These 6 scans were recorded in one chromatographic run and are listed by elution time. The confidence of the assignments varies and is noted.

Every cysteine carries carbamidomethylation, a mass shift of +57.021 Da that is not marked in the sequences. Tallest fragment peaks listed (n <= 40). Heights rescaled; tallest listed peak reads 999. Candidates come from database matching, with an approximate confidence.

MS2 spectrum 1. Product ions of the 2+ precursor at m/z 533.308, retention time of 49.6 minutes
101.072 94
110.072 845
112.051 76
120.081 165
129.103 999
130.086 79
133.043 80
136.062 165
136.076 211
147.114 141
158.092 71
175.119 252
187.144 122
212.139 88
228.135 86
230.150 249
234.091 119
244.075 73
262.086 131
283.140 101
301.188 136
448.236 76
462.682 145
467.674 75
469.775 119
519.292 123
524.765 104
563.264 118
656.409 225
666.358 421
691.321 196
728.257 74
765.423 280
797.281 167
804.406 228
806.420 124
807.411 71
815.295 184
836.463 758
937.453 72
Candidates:
1. TKAVFSISGR, very high
Modifications: none | Chemical formula: C47H80N14O14 | Calculated monoisotopic mass: 1064.5978 Da | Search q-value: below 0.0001 | Protein's organism: Mus musculus
What each peak is: 175.119 (y1); 519.292 (y5); 666.358 (y6); 765.423 (y7); 836.463 (y8); 230.150 (b2); 301.188 (b3); 158.092 (y1-NH3); 212.139 (b2-H2O); 120.081 (immonium F)

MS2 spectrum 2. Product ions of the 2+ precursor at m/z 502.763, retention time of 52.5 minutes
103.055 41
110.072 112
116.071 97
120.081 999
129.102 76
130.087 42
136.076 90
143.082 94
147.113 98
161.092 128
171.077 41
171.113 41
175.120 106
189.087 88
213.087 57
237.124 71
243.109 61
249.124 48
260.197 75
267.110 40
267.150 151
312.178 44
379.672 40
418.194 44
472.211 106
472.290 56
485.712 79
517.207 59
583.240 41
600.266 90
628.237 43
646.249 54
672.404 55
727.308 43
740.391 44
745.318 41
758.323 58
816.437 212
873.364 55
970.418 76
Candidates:
1. STGGWNAALK, high
Modifications: none | Chemical formula: C44H69N13O14 | Calculated monoisotopic mass: 1003.5087 Da | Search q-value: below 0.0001 | Protein's organism: Mus musculus
What each peak is: 147.113 (y1); 260.197 (y2); 816.437 (y8); 189.087 (b2); 129.102 (y1-H2O); 130.087 (y1-NH3); 171.077 (b2-H2O); 161.092 (a2)
Likely co-fragmented peptide: FFESYHEVPDGTQCHR, 4+, precursor 502.97. Ions: 175.120 (y1); 312.178 (y2); 472.211 (y3); 600.266 (y4); 873.364 (y7); 970.418 (y8)

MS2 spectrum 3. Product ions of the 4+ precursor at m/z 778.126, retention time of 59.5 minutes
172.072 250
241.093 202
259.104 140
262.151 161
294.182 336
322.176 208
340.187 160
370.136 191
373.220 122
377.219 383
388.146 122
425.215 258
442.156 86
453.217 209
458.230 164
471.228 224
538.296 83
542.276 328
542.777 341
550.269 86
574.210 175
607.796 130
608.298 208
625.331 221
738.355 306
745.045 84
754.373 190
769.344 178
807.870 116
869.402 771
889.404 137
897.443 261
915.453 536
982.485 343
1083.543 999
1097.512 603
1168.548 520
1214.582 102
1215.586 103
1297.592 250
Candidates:
1. IRGPEESQPPQLYAAEDDETPAARDPTR, low
What each peak is: 373.220 (y3); 807.870 (y15(2+)); 889.404 (y16(2+)); 738.355 (y20(3+)); 1214.582 (y22(2+)); 897.443 (b8)
Likely co-fragmented peptide: NGSEADIDESLYSR, 2+, precursor 778.35. Ions: 172.072 (b2); 259.104 (b3); 262.151 (y2); 388.146 (b4); 425.215 (y3); 538.296 (y4); 574.210 (b6); 625.331 (y5); 754.373 (y6); 869.402 (y7); 982.485 (y8); 1097.512 (y9); 1168.548 (y10); 1297.592 (y11)

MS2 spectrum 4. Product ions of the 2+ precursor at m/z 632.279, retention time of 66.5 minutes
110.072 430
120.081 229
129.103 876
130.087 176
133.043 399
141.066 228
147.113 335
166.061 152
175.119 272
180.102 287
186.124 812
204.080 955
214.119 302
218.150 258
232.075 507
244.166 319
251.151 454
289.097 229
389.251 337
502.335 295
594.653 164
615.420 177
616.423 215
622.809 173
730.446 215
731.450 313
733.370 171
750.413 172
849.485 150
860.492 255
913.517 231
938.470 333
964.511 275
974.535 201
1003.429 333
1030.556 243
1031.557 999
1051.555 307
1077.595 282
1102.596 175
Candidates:
1. LM[+15.9949]TGCDFTFR, very low
2. IM[+15.9949]TGCDFTFR, very low
These differ only by I and L, which have the same mass.
What each peak is (first sequence): 175.119 (y1); 1003.429 (y8); 120.081 (immonium F); 133.043 (immonium C(cam))
Likely co-fragmented peptide: GKLDVQFSGLAK, 2+, precursor 631.86. Ions: 147.113 (y1); 186.124 (b2); 218.150 (y2); 750.413 (y7); 849.485 (y8); 964.511 (y9); 1077.595 (y10)

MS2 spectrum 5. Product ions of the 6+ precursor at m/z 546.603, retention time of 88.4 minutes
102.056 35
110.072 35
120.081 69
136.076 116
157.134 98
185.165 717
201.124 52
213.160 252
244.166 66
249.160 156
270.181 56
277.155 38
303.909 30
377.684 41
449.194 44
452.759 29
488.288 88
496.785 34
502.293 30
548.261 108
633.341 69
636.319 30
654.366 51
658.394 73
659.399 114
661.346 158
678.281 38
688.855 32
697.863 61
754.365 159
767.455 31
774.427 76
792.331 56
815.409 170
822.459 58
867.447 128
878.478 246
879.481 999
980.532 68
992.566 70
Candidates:
1. ALDEEVHKQQDMDLDIEFDVHLGIAHTR, low
What each peak is: 654.366 (y6); 767.455 (y7); 452.759 (y8(2+)); 502.293 (y9(2+)); 633.341 (y11(2+)); 697.863 (y12(2+)); 688.855 (y12-H2O(2+)); 157.134 (a2); 102.056 (immonium E); 110.072 (immonium H); 120.081 (immonium F)
Likely co-fragmented peptide: VIGYGLPFPK, 2+, precursor 545.82. Ions: 213.160 (b2); 244.166 (y2); 270.181 (b3); 488.288 (y4); 658.394 (y6); 878.478 (y8)

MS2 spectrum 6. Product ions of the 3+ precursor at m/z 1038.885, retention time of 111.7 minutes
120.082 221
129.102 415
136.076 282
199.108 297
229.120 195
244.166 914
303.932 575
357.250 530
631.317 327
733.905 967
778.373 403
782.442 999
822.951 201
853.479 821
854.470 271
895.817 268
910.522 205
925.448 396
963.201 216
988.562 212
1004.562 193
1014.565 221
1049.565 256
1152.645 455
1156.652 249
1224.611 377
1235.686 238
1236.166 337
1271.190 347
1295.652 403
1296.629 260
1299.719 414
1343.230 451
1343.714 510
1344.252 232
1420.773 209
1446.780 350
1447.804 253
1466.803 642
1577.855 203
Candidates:
1. LDPTFASATLLFQKDPPANVQLFQEVPK, high
Modifications: none | Chemical formula: C145H224N34O42 | Calculated monoisotopic mass: 3113.6437 Da | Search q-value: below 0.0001 | Protein's organism: Mus musculus
What each peak is: 244.166 (y2); 988.562 (y8); 1466.803 (y13); 733.905 (y13(2+)); 1049.565 (y18(2+)); 1156.652 (y20(2+)); 1235.686 (y22(2+)); 1271.190 (y23(2+)); 229.120 (b2); 129.102 (y1-H2O); 120.082 (immonium F)

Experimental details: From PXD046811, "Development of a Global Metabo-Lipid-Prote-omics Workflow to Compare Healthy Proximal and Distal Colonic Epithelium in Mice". Species: Mus musculus. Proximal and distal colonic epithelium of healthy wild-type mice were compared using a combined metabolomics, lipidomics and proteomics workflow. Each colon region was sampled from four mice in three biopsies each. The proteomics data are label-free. Proteolytic enzyme: trypsin. Run on Q Exactive HF-X, fragmented with HCD.